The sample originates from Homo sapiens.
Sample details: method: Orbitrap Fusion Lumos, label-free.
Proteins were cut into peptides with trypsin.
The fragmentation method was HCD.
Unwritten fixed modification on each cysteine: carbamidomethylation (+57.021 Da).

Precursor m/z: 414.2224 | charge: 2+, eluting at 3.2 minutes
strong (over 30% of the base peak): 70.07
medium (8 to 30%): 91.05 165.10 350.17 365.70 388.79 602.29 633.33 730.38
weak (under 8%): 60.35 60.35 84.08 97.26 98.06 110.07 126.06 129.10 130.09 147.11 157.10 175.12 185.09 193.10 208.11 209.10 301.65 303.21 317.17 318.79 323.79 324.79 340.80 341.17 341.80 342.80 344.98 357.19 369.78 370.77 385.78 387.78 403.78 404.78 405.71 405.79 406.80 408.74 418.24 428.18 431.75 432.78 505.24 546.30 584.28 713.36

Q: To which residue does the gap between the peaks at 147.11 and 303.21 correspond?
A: gap=156.10; residue=arginine (R); residue mass=156.10

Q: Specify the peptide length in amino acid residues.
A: Peptide length = 7 residues.

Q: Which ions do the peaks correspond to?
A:
y1: 147.11
y2: 303.21
y3: 418.24
y4: 546.30
y5: 633.33
y5^2+: 317.17
y6: 730.38
y6^2+: 365.70
b6^2+: 341.17
y1-H2O: 129.10
y1-NH3: 130.09
y6-NH3: 713.36
y6-NH3^2+: 357.19
p-NH3^2+: 405.71
int PS-CO: 157.10
int PS: 185.09
int PSQD: 428.18
int PSQDR: 584.28
Imm-P: 70.07
Imm-K-NH3: 84.08

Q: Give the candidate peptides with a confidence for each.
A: PPSQDRK
Probability: 99%
Next best: none found

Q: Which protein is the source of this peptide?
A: CUGBP Elav-like family member 4 (CELF4, Q9BZC1), residues 147 to 153.

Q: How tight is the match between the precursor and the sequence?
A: The m/z should be 414.2221 in theory, so the error is +0.6 ppm.